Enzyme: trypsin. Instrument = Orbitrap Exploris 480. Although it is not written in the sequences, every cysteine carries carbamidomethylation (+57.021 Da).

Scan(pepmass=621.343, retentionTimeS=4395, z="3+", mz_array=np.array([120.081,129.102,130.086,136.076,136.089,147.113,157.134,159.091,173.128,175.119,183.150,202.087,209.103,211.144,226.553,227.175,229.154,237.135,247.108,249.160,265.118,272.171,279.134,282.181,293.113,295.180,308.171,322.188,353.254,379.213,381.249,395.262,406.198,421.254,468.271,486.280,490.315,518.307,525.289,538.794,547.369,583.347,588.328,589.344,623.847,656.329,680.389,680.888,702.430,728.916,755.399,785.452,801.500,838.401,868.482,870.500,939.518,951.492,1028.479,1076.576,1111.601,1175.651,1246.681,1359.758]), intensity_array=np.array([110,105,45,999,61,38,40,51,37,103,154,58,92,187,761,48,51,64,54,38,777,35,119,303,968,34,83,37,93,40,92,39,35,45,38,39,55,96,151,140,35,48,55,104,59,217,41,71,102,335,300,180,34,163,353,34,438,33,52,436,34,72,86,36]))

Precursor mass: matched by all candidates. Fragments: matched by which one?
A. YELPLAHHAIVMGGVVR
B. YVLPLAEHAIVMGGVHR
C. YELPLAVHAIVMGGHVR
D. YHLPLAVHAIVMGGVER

Selected: C, YELPLAVHAIVMGGHVR.

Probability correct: 99%
Peaks accounted for: 136.076 (imm. Y), 175.119 (y1), 183.150 (internal-LP-CO), 209.103 (internal-HA), 211.144 (internal-LP), 237.135 (internal-VH), 265.118 (a2), 282.181 (internal-PLA), 293.113 (b2), 308.171 (internal-AVH), 322.188 (internal-HAI), 381.249 (internal-PLAV), 406.198 (b3), 421.254 (internal-LAVH), 468.271 (y4), 486.280 (y14+++), 518.307 (internal-PLAVH), 525.289 (y5), 538.794 (y10++), 588.328 (y11++), 589.344 (internal-PLAVHA), 623.847 (y12++), 656.329 (y6), 680.389 (y13++), 728.916 (y14++), 755.399 (y7), 785.452 (y15++), 868.482 (y8), 939.518 (y9), 1076.576 (y10), 1175.651 (y11), 1246.681 (y12), 1359.758 (y13)